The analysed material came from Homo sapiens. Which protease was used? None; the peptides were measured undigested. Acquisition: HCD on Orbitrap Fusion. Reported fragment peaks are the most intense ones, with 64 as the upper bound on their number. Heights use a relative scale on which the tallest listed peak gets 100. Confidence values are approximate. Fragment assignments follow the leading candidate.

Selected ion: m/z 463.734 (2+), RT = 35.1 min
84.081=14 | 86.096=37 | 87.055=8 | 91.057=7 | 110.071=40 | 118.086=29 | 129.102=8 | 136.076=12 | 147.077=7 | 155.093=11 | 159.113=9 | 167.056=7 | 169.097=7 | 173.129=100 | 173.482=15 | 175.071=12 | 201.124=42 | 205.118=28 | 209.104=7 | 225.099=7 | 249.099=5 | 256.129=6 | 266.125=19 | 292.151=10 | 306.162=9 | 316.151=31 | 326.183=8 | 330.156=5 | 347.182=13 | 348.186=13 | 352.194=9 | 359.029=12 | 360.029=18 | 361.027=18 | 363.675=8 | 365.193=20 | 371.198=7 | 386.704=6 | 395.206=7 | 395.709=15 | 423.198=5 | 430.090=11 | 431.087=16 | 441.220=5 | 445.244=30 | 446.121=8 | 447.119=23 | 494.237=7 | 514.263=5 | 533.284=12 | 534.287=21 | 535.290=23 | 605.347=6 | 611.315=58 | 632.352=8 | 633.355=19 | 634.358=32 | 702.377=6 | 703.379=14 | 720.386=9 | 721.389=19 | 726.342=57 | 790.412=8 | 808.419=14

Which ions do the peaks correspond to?
118.086 -> y1; 514.263 -> y5; 611.315 -> y6; 306.162 -> y6 2+; 726.342 -> y7; 363.675 -> y7 2+; 201.124 -> b2; 316.151 -> b3; 395.206 -> y4-H2O; 173.129 -> a2; 494.237 -> internal PTTGH; 110.071 -> immonium H

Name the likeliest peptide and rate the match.
1. TVDPTTGHV (0.95)
Probably mixed in: HQVPAVSSV, 2+, precursor 462.25. Ions: 205.118 -> y2; 266.125 -> b2; 292.151 -> y3; 365.193 -> b3; 533.284 -> b5; 632.352 -> b6